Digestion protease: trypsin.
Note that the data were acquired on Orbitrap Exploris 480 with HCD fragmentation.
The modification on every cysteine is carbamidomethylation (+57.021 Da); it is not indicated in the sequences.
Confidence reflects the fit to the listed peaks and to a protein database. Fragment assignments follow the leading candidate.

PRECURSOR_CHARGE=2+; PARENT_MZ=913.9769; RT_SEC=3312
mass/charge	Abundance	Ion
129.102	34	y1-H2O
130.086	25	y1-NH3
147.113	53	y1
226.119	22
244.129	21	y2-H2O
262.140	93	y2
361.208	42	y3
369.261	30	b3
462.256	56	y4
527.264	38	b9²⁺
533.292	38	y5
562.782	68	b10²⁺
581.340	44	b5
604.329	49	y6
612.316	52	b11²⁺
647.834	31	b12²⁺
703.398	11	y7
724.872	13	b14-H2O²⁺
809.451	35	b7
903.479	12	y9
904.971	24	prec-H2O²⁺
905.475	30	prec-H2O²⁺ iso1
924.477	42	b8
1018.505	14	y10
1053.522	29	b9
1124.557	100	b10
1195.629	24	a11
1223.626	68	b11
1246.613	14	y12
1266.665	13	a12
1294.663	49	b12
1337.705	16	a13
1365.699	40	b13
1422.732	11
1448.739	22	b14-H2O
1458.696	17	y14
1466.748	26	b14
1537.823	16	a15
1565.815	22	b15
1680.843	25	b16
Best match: VIRPDLDDEAVAATVDK
Confidence: firm, 99%
Other candidates: n/a
Mods: none | Precursor error: -1.6 ppm | Intensity explained: 98% | Bonds covered: 12 of 16 | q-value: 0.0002 | Observed mass: 1825.939 Da | Peptide ends: one end was not made by the enzyme | Stretches of unproven order: V1-R3, P4-D5, L6-D7